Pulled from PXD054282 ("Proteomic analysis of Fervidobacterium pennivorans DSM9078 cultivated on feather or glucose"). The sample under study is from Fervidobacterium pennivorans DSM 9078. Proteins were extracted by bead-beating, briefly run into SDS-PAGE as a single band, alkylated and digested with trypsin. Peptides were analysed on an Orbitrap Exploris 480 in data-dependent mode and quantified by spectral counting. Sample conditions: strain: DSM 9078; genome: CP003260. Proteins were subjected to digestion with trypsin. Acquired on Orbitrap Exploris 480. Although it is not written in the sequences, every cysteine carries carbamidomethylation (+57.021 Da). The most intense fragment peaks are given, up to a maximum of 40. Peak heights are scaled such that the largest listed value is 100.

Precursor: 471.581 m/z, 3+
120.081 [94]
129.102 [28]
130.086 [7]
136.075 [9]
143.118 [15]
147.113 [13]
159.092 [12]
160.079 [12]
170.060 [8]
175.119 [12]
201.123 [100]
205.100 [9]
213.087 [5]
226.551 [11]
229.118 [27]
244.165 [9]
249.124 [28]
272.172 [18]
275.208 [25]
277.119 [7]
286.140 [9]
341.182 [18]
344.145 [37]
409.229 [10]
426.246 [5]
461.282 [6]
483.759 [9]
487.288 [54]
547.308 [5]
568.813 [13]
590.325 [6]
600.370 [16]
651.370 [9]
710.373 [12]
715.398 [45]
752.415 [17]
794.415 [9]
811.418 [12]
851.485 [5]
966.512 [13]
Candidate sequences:
* FEGIDVTNKHPR (confident, 99%)
Bond coverage: 8 of 11; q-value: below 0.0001
Ions assigned: 175.119 (y1); 272.172 (y2); 409.229 (y3); 651.370 (y5); 752.415 (y6); 851.485 (y7); 426.246 (y7++); 966.512 (y8); 483.759 (y8++); 568.813 (y10++); 277.119 (b2); 249.124 (a2); 286.140 (int GID); 120.081 (F immonium)